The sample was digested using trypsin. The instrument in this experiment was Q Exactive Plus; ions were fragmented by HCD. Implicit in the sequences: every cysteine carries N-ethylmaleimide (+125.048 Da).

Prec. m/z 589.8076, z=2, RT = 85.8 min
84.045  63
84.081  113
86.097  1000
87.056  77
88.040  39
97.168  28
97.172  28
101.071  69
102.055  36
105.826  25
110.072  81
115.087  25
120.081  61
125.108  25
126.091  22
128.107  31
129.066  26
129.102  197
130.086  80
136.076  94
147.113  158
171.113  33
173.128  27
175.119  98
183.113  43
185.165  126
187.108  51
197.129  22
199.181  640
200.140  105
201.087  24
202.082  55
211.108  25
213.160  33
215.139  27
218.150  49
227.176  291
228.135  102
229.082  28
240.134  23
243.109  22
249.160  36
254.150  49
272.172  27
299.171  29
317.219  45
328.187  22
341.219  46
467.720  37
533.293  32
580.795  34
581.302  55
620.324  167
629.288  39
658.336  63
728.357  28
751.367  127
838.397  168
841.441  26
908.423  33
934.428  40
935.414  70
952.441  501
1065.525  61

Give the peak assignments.
86.097 immonium L/I, 199.181 a2, 952.441 y9, 227.176 b2, 129.102 y1-H2O, 838.397 y8, 620.324 y6, 147.113 y1, 751.367 y7, 84.081 immonium K-NH3, 200.140 y2-H2O, 228.135 internal LN, 130.086 y1-NH3, 87.056 immonium N, 935.414 y9-NH3, 1065.525 y10, 202.082 internal NS, 218.150 y2, 341.219 b3, 317.219 y3, 934.428 y9-H2O, 88.040 immonium D, 467.720 y9-H2O++, 171.113 internal VA, 533.293 y5

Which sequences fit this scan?
LLNSMSTDVAK, probability 99%